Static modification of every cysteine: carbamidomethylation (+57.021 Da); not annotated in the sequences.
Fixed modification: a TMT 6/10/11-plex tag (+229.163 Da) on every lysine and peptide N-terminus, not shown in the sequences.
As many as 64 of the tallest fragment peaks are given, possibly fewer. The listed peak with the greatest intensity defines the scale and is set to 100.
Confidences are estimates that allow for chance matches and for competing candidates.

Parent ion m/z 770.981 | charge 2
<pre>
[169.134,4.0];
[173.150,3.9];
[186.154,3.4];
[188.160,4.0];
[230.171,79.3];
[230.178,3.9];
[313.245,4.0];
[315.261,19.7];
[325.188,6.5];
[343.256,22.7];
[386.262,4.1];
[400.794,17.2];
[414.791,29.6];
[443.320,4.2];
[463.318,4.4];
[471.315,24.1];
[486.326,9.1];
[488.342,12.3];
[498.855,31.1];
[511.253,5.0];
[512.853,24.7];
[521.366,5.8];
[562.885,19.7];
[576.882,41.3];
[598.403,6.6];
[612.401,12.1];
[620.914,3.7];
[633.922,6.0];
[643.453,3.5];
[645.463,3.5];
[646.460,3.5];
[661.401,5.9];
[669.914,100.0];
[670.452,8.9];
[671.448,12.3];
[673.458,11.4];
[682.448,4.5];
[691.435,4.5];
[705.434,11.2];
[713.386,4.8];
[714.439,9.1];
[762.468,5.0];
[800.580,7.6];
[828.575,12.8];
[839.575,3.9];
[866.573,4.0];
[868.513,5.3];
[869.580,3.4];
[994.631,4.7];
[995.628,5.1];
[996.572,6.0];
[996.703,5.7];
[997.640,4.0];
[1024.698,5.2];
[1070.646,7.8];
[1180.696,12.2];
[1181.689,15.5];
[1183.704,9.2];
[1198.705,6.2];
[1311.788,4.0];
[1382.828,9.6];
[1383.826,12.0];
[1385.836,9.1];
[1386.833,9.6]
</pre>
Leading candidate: IQKPVQADAL (confidence 99%)
Modifications: only the fixed ones; Formula: C64[13C]8H123N15[15N]2O19; Calculated mass: 1539.9390 Da; Cleavages seen: 8 of 9; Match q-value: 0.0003; Order not shown by the fragments: P4-V5
Peak identities: 713.39 [y7]; 1070.65 [y8]; 1198.71 [y9]; 343.26 [b1]; 471.32 [b2]; 828.58 [b3]; 1024.70 [b5]; 512.85 [b5²⁺]; 576.88 [b6²⁺]; 612.40 [b7²⁺]; 669.91 [b8²⁺]; 705.43 [b9²⁺]; 1180.70 [y9-H2O]; 1181.69 [y9-NH3]; 661.40 [b8-NH3²⁺]; 315.26 [a1]; 443.32 [a2]; 800.58 [a3]; 996.70 [a5]; 762.47 [precursor-NH3²⁺]; 325.19 [internal-PVQ]; 486.33 [internal-QK]; 511.25 [internal-PVQAD]; 682.45 [internal-QKPV]; 230.17 [whole tag]

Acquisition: Organism: Desulfitobacterium hafniense DCB-2. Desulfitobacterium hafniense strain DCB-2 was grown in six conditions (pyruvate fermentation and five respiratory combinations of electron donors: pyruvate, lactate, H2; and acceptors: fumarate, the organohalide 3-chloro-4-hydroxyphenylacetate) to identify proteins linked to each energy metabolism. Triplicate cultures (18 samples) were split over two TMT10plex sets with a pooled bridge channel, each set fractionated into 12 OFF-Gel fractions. Recorded for this sample: strain: DCB-2; material: cells; extract: OFF-Gel peptide fraction; fraction: 06. Protease used: trypsin. Run on Orbitrap Fusion Lumos, fragmented with HCD.